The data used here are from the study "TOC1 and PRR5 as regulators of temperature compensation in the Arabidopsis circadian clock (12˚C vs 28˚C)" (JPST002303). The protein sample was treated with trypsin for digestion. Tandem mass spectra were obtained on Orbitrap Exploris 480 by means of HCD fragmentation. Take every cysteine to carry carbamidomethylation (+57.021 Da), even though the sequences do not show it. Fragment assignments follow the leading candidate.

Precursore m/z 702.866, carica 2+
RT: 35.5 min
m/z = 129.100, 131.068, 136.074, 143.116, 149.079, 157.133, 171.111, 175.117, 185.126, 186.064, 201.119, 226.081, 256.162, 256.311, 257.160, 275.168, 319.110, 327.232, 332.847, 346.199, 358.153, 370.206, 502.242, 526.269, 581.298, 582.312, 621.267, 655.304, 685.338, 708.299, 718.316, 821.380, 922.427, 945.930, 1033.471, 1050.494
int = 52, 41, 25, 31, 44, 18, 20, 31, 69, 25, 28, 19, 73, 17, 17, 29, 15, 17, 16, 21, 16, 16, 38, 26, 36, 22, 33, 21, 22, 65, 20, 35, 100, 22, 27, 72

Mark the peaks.
y1 (175.117), y6 (621.267), y7 (708.299), y8 (821.380), y9 (922.427), y10 (1050.494), b2 (185.126), b3 (256.162), a2 (157.133), int. AV-CO (143.116), int. AV (171.111), int. LS (201.119), int. AAVQ (370.206)

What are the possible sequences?
IAAVQTLSGTGACR
Match confidence: high, 99%

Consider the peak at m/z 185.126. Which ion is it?
The ion b2 gives the peak at m/z 185.126; it corresponds to the first 2 residues (IA), charge 1+.

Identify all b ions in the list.
b2 and b3.